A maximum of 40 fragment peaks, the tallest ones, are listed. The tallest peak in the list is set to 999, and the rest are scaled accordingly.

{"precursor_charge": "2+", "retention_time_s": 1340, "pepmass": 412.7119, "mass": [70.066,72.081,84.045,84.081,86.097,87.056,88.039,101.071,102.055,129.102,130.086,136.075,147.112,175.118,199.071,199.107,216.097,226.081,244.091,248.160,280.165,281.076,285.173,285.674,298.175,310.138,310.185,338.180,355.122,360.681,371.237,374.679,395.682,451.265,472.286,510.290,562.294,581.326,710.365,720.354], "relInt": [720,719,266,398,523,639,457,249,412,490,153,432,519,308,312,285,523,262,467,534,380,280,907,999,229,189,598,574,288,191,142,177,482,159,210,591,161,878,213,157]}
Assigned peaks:
- y(1) +K, 147.11
- y(2) +T, 248.16
- y(4) +VY, 510.29
- y(5) +A, 581.33
- y(6) +E, 710.37
- b(2) +NE, 244.09
- y(1)-H2O, 129.10
- y(1)-NH3, 130.09
- b(2)-H2O, 226.08
- a(1), 87.06
- a(2), 216.10
- Imm-V, 72.08
- Imm-E-H2O, 84.05
- Imm-K-NH3, 84.08
- Imm-E, 102.06
- Imm-Y, 136.08
Peptide: NEAVYTK
Match probability: 99%
Also possible: -
PTMs: none | Molecular formula: C36H57N9O13 | Calculated mass: 823.4076 Da | Error: +2.0 ppm | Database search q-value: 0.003 | Measured neutral mass: 823.409 Da | Order not shown by the fragments: V4-Y5

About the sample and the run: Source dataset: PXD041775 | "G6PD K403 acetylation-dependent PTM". Organism(s): Homo sapiens. Recorded for this sample: strain: HEK293T; material: immunoprecipitated Flag-tagged G6PD (gel band); extract: anti-Flag immunoprecipitation, in-gel tryptic digest. Proteolysis was carried out with trypsin. The mass spectrometer used was Q Exactive, with HCD as the fragmentation method.